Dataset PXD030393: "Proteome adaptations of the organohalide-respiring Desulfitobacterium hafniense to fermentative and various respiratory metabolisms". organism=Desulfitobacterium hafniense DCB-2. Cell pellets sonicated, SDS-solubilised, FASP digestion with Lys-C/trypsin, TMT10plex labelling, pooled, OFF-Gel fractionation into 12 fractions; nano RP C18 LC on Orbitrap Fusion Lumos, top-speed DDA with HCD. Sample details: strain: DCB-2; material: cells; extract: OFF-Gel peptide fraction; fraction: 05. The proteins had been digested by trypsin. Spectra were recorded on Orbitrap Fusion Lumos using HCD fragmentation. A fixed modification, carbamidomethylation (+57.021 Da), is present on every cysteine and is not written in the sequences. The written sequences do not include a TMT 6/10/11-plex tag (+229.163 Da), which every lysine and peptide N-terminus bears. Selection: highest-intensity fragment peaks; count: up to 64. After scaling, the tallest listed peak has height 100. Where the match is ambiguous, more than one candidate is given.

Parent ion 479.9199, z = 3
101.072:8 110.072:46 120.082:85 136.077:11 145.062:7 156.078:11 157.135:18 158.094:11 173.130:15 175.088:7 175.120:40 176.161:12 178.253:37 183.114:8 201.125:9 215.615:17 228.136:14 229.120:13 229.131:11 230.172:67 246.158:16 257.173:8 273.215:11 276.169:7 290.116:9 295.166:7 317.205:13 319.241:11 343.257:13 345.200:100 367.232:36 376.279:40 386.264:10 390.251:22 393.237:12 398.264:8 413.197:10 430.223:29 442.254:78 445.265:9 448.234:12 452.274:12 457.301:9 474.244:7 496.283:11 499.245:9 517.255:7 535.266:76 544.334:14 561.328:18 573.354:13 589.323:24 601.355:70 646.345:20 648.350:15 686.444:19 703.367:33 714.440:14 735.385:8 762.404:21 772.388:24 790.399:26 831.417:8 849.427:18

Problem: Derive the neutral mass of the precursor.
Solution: Multiplying (m/z − 1.00728) by 3 gives a neutral mass of 1436.738 Da.

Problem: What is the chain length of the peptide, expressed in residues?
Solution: Peptide length = 11 residues.

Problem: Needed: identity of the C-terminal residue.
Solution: Arginine, symbol R.

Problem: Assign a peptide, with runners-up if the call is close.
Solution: DPFGGSISW(+15.99)AR
Confidence in the match: 90%

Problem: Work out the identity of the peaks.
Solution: 120.082 imm(F), 145.062 int(GS), 158.094 y_1-NH3, 173.130 int(SI-CO), 175.120 y_1, 183.114 int(SI-H2O), 201.125 int(SI), 229.131 y_2-NH3, 230.172 whole tag, 246.158 y_2, 290.116 int(SW(+15.99)), 317.205 a_1, 345.200 b_1, 430.223 y_3-H2O, 442.254 b_2, 448.234 y_3, 474.244 precursor-NH3+++, 517.255 y_4-H2O, 535.266 y_4, 561.328 a_3, 589.323 b_3, 646.345 b_4, 648.350 y_5, 703.367 b_5, 735.385 y_6, 762.404 a_6, 772.388 b_6-H2O, 790.399 b_6, 831.417 y_8-H2O, 849.427 y_8

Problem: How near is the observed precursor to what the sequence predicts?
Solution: +8.9 ppm, based on a calculated m/z of 479.9156.

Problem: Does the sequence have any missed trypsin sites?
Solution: Zero missed sites.

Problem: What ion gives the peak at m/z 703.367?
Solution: Ion: b_5. m/z: 703.367. Corresponds to the first 5 residues (DPFGG), charge 1+.